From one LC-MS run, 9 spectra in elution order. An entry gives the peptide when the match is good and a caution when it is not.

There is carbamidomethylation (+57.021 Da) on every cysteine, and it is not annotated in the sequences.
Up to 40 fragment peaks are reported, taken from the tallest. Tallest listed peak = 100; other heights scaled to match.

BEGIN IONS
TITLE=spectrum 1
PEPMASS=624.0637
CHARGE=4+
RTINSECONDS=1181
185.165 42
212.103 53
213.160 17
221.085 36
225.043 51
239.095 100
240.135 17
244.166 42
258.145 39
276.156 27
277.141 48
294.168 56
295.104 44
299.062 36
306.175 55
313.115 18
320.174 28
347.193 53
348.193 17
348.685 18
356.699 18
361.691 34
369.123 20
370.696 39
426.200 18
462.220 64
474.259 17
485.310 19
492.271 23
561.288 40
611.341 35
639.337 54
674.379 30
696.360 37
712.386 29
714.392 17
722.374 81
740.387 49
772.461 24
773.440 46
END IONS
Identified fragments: {"y2": 276.156, "y3": 347.193, "y4": 462.220, "y5": 561.288, "y6": 674.379, "y7": 773.440, "b2": 294.168, "b4": 492.271, "b5": 639.337, "b5++": 320.174, "b6": 740.387, "b6++": 370.696, "y2-H2O": 258.145, "b2-NH3": 277.141, "b4-H2O": 474.259, "b6-H2O": 722.374, "b6-H2O++": 361.691, "a5": 611.341, "a6": 712.386, "int VI-CO": 185.165, "int PN": 212.103, "int VI": 213.160, "int PNVD": 426.200}
Call: HRPTFTPNVDM[Oxidation]GDHVVIVN[Deamidated]AEK - 90%
Stretches of unproven order: H1-R2, P3-T4, P7-V15, E21-K22

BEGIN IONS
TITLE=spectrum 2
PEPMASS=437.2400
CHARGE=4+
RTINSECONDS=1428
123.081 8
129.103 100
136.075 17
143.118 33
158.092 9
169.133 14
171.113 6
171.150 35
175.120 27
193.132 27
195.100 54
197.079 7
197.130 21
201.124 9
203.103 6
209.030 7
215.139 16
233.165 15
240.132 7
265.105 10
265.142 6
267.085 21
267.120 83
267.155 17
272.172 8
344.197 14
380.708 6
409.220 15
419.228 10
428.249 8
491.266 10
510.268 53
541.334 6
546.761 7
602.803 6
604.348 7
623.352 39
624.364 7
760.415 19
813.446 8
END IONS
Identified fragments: {"y1": 175.120, "y3": 409.220, "y4": 510.268, "y5": 623.352, "y6": 760.415, "y6++": 380.708, "y10++": 602.803, "b2": 171.113, "b5": 541.334, "y1-NH3": 158.092, "a2": 143.118, "int GLKE": 428.249}
Call: LGLKEIDSEHLTSFR via the M+1 peak - 99%
Stretches of unproven order: L1-G2, L3-E5, I6-E9, S13-F14

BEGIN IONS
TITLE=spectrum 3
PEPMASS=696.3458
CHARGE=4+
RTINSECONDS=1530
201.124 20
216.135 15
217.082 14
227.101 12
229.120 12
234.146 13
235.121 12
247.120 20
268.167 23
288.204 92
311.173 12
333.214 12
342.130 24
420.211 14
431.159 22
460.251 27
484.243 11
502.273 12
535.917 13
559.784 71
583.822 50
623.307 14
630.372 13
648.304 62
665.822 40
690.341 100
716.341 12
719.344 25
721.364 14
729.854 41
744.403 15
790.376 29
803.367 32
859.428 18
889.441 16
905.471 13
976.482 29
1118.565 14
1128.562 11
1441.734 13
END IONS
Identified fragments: {"y4": 420.211, "y6": 648.304, "y7": 719.344, "y8": 790.376, "y9": 889.441, "y10": 976.482, "b8++": 502.273, "b9": 1118.565, "b9++": 559.784, "b11++": 665.822, "b12++": 729.854, "b13++": 803.367, "b13+++": 535.917, "y2-NH3": 201.124, "int LD": 229.120, "int PMSD": 431.159}
Call: REGIRYLDDPDQM[Oxidation]VVSVAAPMSDAK via the M+3 peak - 90%
Stretches of unproven order: R1-D8, P10-D11, P20-M21, S22-K25

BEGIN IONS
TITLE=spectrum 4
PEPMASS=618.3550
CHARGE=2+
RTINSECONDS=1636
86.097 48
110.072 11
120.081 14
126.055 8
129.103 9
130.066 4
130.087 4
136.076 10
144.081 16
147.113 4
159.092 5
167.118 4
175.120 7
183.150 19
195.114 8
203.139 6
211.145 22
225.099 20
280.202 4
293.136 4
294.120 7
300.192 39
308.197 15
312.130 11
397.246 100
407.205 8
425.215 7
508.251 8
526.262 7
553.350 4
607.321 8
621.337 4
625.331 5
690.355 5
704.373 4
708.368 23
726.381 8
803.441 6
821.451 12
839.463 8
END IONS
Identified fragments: {"y2": 203.139, "y3": 300.192, "y4": 397.246, "b2": 225.099, "b3": 312.130, "b4": 425.215, "b5": 526.262, "b6": 625.331, "b7": 726.381, "b8": 839.463, "b3-H2O": 294.120, "b4-H2O": 407.205, "b5-H2O": 508.251, "b6-H2O": 607.321, "b7-H2O": 708.368, "b8-H2O": 821.451, "int PP-CO": 167.118, "int LP-CO": 183.150, "int PP": 195.114, "int LP": 211.145, "int LPP": 308.197, "immonium L/I": 86.097, "immonium H": 110.072}
Call: SHSITVTLPPLA - 99%
Stretches of unproven order: S1-H2, L11-A12

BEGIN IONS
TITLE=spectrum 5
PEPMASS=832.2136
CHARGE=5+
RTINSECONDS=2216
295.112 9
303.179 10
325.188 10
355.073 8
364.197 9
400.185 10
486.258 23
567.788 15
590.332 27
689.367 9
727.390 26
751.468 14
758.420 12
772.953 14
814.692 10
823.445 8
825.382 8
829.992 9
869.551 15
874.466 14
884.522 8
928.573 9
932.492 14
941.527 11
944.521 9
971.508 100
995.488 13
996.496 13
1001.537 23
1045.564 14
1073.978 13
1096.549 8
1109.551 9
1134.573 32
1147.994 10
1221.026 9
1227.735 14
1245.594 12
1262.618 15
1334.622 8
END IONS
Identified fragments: {"y2": 303.179, "y5": 590.332, "y6": 727.390, "y6++": 364.197, "y7": 874.466, "y8": 971.508, "y8++": 486.258, "y9": 1134.573, "y9++": 567.788, "y10": 1262.618, "y10-NH3": 1245.594, "int FM[Oxidation]": 295.112}
Call: LLFM[Oxidation]GGEIGQGREWAHDHSVEWDLLQYPFHSSLQR via the M+2 peak - 55%

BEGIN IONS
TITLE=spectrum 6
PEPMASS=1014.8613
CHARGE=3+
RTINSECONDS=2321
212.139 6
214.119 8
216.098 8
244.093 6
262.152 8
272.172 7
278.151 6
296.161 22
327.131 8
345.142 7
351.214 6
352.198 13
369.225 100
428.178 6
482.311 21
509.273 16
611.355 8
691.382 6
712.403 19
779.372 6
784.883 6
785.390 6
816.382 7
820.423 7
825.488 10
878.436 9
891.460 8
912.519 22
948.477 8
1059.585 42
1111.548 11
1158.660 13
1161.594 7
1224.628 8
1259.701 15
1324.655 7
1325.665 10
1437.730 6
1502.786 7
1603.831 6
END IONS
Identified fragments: {"y2": 272.172, "y3": 369.225, "y4": 482.311, "y5": 611.355, "y6": 712.403, "y7": 825.488, "y8": 912.519, "y9": 1059.585, "y10": 1158.660, "y11": 1259.701, "y13": 1502.786, "y14": 1603.831, "b3": 214.119, "b6": 509.273, "b13": 1161.594, "b14": 1324.655, "b15": 1437.730, "y3-H2O": 351.214, "y3-NH3": 352.198, "int TN": 216.098, "int NE": 244.093, "int PPT-H2O": 278.151, "int PPT": 296.161, "int TNE-H2O": 327.131, "int TNE": 345.142, "b14 isotope": 1325.665}
Call: AAAPPTPGLQEAGYLTNETVFSLTELPPR via the M+2 peak - 99%
Stretches of unproven order: P4-T6, P7-G13, N17-E18, P28-R29

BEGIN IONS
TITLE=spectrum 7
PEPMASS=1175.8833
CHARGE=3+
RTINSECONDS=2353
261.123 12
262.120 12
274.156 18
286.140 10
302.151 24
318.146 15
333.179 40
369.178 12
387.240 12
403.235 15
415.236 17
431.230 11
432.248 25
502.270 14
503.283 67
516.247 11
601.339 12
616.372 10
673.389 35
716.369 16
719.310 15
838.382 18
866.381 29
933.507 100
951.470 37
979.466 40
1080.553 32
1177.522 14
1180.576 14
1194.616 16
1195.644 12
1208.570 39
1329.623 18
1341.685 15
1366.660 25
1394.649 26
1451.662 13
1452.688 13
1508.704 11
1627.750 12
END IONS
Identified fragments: {"y3": 333.179, "y4": 432.248, "y5": 503.283, "y6": 616.372, "y7": 673.389, "y9": 933.507, "y11": 1194.616, "y12": 1341.685, "b6": 719.310, "b7": 866.381, "b8": 979.466, "b10": 1208.570, "b11": 1394.649, "b12": 1451.662, "b13": 1508.704, "a7": 838.382, "a8": 951.470, "a10": 1180.576, "a11": 1366.660, "int PY": 261.123, "int NF": 262.120, "int AVD": 286.140, "int PYG": 318.146, "int PYGI": 431.230, "int PYGIA": 502.270, "int PYGIAV": 601.339}
Call: FDREGNFITQWGGFGN[Deamidated]GDGQFNFPYGIAVDAK - 50% or FDREGNFITQWGGFGNGDGQFNFPYGIAVDAK via the M+1 peak - 35%

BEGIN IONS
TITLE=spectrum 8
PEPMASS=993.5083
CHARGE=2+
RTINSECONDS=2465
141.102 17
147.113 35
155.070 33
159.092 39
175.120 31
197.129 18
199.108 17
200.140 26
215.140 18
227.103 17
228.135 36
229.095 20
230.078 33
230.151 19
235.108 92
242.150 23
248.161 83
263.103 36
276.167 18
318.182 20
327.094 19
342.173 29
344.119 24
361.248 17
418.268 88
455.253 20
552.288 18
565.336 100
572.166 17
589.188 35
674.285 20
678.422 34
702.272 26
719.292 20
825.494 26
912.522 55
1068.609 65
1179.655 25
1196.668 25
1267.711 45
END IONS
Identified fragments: {"y1": 147.113, "y2": 248.161, "y3": 361.248, "y4": 418.268, "y5": 565.336, "y6": 678.422, "y7": 825.494, "y8": 912.522, "y10": 1068.609, "y11": 1196.668, "y12": 1267.711, "b2": 263.103, "y2-H2O": 230.151, "y11-NH3": 1179.655, "b5-NH3": 589.188, "b6-NH3": 702.272, "a2": 235.108, "int IT-H2O": 197.129, "int NL-CO": 200.140, "int IT": 215.140, "int NL": 228.135, "int NN": 229.095, "int N[Deamidated]N": 230.078, "int IFG": 318.182, "int N[Deamidated]NN": 344.119}
Call: DFN[Deamidated]NNLAQGVSFIFGITK - 45% or DFNN[Deamidated]NLAQGVSFIFGITK - 45% or DFNNN[Deamidated]LAQGVSFIFGITK - 5%

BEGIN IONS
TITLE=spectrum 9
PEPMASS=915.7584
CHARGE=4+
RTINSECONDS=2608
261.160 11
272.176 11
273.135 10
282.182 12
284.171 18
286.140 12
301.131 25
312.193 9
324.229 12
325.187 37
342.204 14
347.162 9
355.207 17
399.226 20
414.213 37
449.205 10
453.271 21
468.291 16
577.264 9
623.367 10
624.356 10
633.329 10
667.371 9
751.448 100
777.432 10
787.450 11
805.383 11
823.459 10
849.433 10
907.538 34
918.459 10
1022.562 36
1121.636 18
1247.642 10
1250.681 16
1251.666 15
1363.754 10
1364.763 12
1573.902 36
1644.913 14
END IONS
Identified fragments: {"y2": 284.171, "y3": 355.207, "y4": 468.291, "y7": 751.448, "y9": 907.538, "y10": 1022.562, "y11": 1121.636, "y12": 1250.681, "y13": 1363.754, "y15": 1573.902, "y15++": 787.450, "y16": 1644.913, "b3": 342.204, "b4": 399.226, "b6": 633.329, "b8": 805.383, "b9": 918.459, "int IF": 261.160, "int NW-CO": 273.135, "int API": 282.182, "int GDI": 286.140, "int NW": 301.131, "int PII": 324.229, "int LNP": 325.187, "int INW": 414.213, "int PIIE": 453.271, "int PINWL": 624.356, "int PIIEVD": 667.371, "y13 isotope": 1364.763}
Call: DLLGYAGDIFLNPINWLVAPIIEVDGVPSVIAHK via the M+1 peak - 85%
Stretches of unproven order: D1-L3, Y5-A6, G7-D8, F10-V18, P20-I21, G26-V27, P28-V30, H33-K34

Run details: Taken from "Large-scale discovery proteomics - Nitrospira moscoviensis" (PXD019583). The sample comes from Nitrospira moscoviensis. Recorded for this sample: strain: M-1; genome: NZ_CP011801.1; material: cells; medium: NOB mineral salts medium with nitrite; setting: membrane bioreactor, steady state; extract: membrane protein fraction (DDM solubilised). Proteolysis: trypsin. The mass spectrometer used for acquisition was Q Exactive.